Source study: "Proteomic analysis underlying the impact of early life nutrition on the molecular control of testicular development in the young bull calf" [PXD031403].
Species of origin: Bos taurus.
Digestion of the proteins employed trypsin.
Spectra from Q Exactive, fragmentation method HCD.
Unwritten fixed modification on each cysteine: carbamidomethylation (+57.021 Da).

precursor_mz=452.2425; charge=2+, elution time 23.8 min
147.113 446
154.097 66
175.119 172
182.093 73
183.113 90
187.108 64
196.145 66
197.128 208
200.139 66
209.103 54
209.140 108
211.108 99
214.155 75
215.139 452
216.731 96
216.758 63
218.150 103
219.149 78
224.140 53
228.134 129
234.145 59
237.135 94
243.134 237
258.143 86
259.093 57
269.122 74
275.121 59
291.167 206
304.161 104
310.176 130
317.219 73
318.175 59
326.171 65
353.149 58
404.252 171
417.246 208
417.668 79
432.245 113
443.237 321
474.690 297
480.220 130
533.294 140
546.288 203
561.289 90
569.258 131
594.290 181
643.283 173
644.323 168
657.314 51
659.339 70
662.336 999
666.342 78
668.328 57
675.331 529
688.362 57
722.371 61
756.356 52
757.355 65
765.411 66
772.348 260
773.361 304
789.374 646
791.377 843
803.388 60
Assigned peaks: 147.11 is y1, 218.15 is y2, 317.22 is y3, 432.25 is y4, 561.29 is y5, 662.34 is y6, 200.14 is y2-H2O, 644.32 is y6-H2O, 224.14 is b2-H2O, 326.17 is b3-NH3, 569.26 is b5-H2O, 668.33 is b6-H2O, 214.16 is a2, 443.24 is prec-H2O++
Matches:
* QLTEDVAK, 99%
Theoretical neutral mass: 902.4709 Da; Precursor error: -0.5 ppm; Share of listed intensity explained: 26%; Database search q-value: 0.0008; Neutral mass: 902.470 Da
Likely interfering peptide: HVENYLK [z=2] - 237.14 is b2, 480.22 is b4, 643.28 is b5, 666.34 is y5, 765.41 is y6